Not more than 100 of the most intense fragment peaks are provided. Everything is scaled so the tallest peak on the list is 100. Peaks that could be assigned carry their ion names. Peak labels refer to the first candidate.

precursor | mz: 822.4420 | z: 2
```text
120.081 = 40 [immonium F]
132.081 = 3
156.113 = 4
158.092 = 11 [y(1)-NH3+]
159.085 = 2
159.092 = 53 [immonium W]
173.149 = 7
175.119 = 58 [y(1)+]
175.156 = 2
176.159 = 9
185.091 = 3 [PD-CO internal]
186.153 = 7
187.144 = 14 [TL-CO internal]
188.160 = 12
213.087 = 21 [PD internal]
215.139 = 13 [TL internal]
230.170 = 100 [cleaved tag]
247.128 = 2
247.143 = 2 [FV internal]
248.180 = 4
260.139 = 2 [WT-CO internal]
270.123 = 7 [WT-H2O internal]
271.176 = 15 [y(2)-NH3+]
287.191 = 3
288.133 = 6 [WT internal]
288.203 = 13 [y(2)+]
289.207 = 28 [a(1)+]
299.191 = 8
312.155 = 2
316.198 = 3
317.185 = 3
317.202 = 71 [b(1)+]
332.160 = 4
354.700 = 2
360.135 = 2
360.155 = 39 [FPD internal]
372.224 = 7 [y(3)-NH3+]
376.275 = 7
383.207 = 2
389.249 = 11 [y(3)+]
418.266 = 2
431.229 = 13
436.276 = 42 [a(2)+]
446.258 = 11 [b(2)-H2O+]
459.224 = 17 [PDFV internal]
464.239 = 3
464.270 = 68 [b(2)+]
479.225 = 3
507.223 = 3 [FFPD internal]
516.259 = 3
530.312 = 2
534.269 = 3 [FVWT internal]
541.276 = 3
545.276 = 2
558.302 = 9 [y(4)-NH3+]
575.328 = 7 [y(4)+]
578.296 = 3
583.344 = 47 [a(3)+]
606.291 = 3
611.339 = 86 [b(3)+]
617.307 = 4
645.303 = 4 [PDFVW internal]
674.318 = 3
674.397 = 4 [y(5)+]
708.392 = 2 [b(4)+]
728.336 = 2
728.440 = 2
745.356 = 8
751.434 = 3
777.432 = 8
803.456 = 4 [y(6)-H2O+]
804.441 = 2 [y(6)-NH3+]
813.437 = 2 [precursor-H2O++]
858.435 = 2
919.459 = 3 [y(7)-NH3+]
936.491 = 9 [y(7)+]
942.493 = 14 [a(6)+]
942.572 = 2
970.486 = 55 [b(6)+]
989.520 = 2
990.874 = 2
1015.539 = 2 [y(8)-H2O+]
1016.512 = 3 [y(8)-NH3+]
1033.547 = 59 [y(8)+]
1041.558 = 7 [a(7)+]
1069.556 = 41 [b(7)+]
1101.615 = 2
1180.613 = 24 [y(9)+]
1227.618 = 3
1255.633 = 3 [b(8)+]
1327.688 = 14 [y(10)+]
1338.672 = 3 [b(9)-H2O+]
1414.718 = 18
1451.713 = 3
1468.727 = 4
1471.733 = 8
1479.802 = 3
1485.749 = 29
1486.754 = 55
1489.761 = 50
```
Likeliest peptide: [+229.1629]-SFFPDFVWTLR, secure
Chemical formula: C79[13C]4H115N16[15N]O18
Precursor mass error: -1.0 ppm
Share of listed intensity explained: 76%
Bonds covered: 9 of 10
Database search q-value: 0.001
Observed mass: 1642.869 Da
Termini: one end was not made by the enzyme
Residues the ladder does not order: D5-F6

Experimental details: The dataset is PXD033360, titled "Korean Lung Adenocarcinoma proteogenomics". The sample material stems from Homo sapiens. Experimental condition: material: lung tissue; clinical group: never-smoker lung adenocarcinoma without EGFR or ALK alteration; extract: tryptic peptides, high-pH reversed-phase fraction, global proteome; fraction: 3. Enzyme used for proteolysis: trypsin. MS instrument: Q Exactive | fragmentation: HCD.